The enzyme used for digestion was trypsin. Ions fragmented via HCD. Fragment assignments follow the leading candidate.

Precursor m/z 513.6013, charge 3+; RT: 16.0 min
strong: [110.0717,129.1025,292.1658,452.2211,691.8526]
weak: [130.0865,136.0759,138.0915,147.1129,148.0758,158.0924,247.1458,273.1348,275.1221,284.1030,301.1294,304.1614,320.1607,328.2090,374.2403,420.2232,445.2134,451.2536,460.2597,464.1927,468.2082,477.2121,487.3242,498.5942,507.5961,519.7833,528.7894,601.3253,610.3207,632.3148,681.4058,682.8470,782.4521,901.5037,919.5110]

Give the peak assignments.
y1: 147.1129
y4: 374.2403
y5: 487.3242
y7: 681.4058
y8: 782.4521
y9: 919.5110
y9^2: 460.2597
y10^2: 528.7894
y11^2: 610.3207
y12^2: 691.8526
b2: 320.1607
y1-NH3: 130.0865
y9-H2O: 901.5037
y9-H2O^2: 451.2536
y10-H2O^2: 519.7833
y12-H2O^2: 682.8470
a1: 129.1025
a2: 292.1658
parent-H2O^3: 507.5961
internal YH-CO: 273.1348
internal YH: 301.1294
internal YYH: 464.1927
H immonium: 110.0717
Y immonium: 136.0759

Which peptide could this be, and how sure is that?
(cam)-VYYHHTGHIGGIK, 85%; anything else, 15%

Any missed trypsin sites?
The peptide contains none.

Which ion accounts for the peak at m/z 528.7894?
m/z 528.7894 corresponds to y10^2, i.e. the last 10 residues (HHTGHIGGIK), charge 2+.